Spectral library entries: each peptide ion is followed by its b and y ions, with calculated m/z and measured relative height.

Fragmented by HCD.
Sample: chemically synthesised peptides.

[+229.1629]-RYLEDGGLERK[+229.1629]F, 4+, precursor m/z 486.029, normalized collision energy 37
166.086 110 y1
193.639 140 b1 2+
275.171 70 b2 2+
331.713 100 b3 2+
340.226 180 y3 2+
386.271 60 b1
396.234 170 b4 2+
404.748 130 y4 2+
453.748 859 b5 2+
461.290 40 y5 2+
473.591 80 b10 3+
482.258 130 b6 2+
489.800 90 y6 2+
510.769 679 b7 2+
518.311 999 y7 2+
523.344 360 y2
567.311 320 b8 2+
575.825 619 y8 2+
631.833 410 b9 2+
640.346 480 y9 2+
662.419 190 b3
696.888 90 y10 2+
709.883 60 b10 2+
778.420 90 y11 2+
791.461 140 b4
906.488 60 b5
1020.531 160 b7
1133.615 30 b8

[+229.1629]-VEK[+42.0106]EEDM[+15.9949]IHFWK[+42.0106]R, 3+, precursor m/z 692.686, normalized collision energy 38
175.119 340 y1
314.697 90 b3 2+
329.239 140 b1
345.224 160 y2
379.218 90 b4 2+
408.219 589 y5 2+
443.740 30 b5 2+
458.281 260 b2
464.761 50 y6 2+
501.253 40 b6 2+
531.304 549 y3
538.279 30 y7 2+
574.771 20 b7 2+
595.792 20 y8 2+
628.387 370 b3
678.372 999 y4
699.842 40 b9 2+
757.429 350 b4
773.376 20 b10 2+
815.431 659 y5
886.472 110 b5
928.515 130 y6
1001.499 470 b6
1148.534 80 b7
1261.618 40 b8

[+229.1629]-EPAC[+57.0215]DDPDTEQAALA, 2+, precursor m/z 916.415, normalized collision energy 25
203.139 100 y2
345.213 25 y4
359.213 275 b1
527.303 150 b3
687.333 100 b4
802.360 150 b5
917.387 999 b6
1014.440 50 b7
1129.467 300 b8
1230.515 225 b9
1359.557 300 b10
1487.616 50 b11
1558.653 50 b12
1629.690 50 b13

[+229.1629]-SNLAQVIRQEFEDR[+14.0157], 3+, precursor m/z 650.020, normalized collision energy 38
189.135 999 y1
304.162 529 y2
317.202 70 b1
431.245 160 b2
433.204 30 y3
497.241 20 y7 2+
544.329 210 b3
553.783 20 y8 2+
556.343 100 b8 2+
580.273 110 y4
603.317 10 y9 2+
615.366 210 b4
620.372 20 b9 2+
667.347 20 y10 2+
684.893 140 b10 2+
702.865 30 y11 2+
709.315 50 y5
743.425 200 b5
758.428 60 b11 2+
759.407 30 y12 2+
816.429 40 y13 2+
822.949 160 b12 2+
837.374 80 y6
842.493 80 b6
880.462 260 b13 2+
955.577 20 b7

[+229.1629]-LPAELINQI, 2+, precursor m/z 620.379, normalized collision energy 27
260.160 160 y2
343.254 130 b1
374.203 220 y3
487.287 30 y4
511.344 60 b3
640.387 430 b4
753.471 999 b5
866.555 809 b6
980.598 280 b7
1108.656 30 b8

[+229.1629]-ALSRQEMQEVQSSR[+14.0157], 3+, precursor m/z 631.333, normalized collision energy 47
189.135 999 y1
276.167 160 y2
301.207 589 b1
329.216 220 b4 2+
363.199 160 y3
393.245 60 b5 2+
414.291 490 b2
457.766 220 b6 2+
491.257 240 y4
501.323 330 b3
523.287 100 b7 2+
587.316 320 b8 2+
590.326 360 y5
651.837 470 b9 2+
657.424 160 b4
701.372 120 b10 2+
719.368 170 y6
847.427 160 y7
978.467 200 y8
1107.510 110 y9

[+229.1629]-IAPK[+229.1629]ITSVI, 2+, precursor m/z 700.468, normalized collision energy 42
132.102 20 y1
231.170 150 y2
343.254 999 b1
414.291 749 b2
434.805 330 b4 2+
491.347 210 b5 2+
511.344 20 b3
541.871 300 b6 2+
585.387 340 b7 2+
634.921 70 b8 2+
868.602 20 b4
889.592 20 y6
986.645 230 y7
1057.682 140 y8
1082.734 10 b6

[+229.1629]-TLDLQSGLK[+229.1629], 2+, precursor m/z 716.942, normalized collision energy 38
331.218 529 b1
376.276 569 y1
444.302 190 b2
489.360 100 y2
546.381 230 y3
559.329 999 b3
633.413 320 y4
672.413 160 b4
761.472 130 y5
800.472 170 b5
874.556 220 y6
887.504 60 b6
944.525 80 b7
989.583 80 y7
1057.609 50 b8
1102.667 60 y8

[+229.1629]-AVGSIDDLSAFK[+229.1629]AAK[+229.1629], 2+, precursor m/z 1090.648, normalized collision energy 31
301.207 579 b1
376.276 939 y1
400.276 599 b2
447.313 380 y2
457.297 190 b3
518.350 370 y3
544.329 250 b4
647.418 589 y8 2+
657.413 250 b5
704.932 639 y9 2+
762.445 140 y10 2+
772.440 759 b6
831.977 220 b12 2+
867.496 210 b13 2+
875.608 230 y4
887.467 999 b7
891.014 220 y13 2+
903.014 330 b14 2+
940.548 390 y14 2+
1000.551 160 b8
1022.676 230 y5
1087.583 190 b9
1093.713 140 y6
1158.620 130 b10
1180.745 170 y7
1293.829 559 y8
1408.856 330 y9
1523.883 120 y10

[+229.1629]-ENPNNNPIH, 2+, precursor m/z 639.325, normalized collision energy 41
156.077 999 y1
269.161 50 y2
359.213 170 b1
366.214 80 y3
473.256 639 b2
570.308 30 b3
684.351 210 b4
798.394 320 b5
912.437 509 b6
1009.490 50 b7

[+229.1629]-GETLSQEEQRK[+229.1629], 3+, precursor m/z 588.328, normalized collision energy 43
266.692 50 y2 2+
287.192 190 b1
330.721 629 y3 2+
376.276 829 y1
395.243 330 y4 2+
416.234 450 b2
459.764 40 y5 2+
517.282 999 b3
523.793 50 y6 2+
532.377 50 y2
567.309 150 y7 2+
623.851 100 y8 2+
630.366 619 b4
660.435 60 y3
674.375 220 y9 2+
694.354 110 b10 2+
717.398 370 b5
738.896 130 y10 2+
789.478 70 y4
845.457 200 b6
974.499 200 b7
1046.579 50 y6
1103.542 110 b8
1133.611 120 y7
1231.600 40 b9
1246.695 30 y8

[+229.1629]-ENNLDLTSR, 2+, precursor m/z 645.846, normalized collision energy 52
175.119 999 y1
262.151 270 y2
359.213 480 b1
363.199 120 y3
473.256 460 b2
476.283 529 y4
587.299 619 b3
591.310 40 y5
700.383 70 b4
704.394 20 y6
815.410 330 b5
932.480 10 y8